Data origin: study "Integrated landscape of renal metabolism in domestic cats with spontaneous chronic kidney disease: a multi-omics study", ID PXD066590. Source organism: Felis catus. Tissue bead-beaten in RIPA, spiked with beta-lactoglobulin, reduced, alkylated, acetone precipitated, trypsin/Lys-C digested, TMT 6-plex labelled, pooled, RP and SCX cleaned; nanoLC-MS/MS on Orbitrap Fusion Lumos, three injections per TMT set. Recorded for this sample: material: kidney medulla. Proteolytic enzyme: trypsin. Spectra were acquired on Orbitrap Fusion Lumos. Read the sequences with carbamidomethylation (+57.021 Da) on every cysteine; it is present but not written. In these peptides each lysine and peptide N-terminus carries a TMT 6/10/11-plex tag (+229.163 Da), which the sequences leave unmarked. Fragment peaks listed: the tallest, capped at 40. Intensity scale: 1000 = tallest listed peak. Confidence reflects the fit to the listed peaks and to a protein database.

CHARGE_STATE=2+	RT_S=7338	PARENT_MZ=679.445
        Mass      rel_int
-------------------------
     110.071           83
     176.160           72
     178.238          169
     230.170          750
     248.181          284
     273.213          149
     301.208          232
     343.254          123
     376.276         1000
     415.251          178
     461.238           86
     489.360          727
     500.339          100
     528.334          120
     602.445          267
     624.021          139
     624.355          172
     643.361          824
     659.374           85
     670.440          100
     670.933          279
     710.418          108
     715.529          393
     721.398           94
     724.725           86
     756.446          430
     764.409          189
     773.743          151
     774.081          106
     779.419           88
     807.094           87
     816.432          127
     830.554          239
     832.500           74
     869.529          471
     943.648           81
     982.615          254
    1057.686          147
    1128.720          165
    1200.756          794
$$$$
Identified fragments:
* 376.276 = y1 +K
* 489.360 = y2 +I
* 602.445 = y3 +L
* 715.529 = y4 +I
* 830.554 = y5 +D
* 943.648 = y6 +L
* 1057.686 = y7 +N
* 301.208 = b1 +A
* 415.251 = b2 +N
* 528.334 = b3 +L
* 643.361 = b4 +D
* 756.446 = b5 +I
* 869.529 = b6 +L
* 982.615 = b7 +I
* 273.213 = a1
* 500.339 = a3
* 670.440 = precursor-18^2+
* 670.933 = precursor-17^2+
* 230.170 = cleaved tag
Proposed peptide: ANLDILIK (99%)
Mods: only the fixed ones
Chemical formula: C57[13C]8H114N12[15N]2O16
Calculated mass: 1356.8746 Da
Matched intensity: 67%
Order taken from the database: none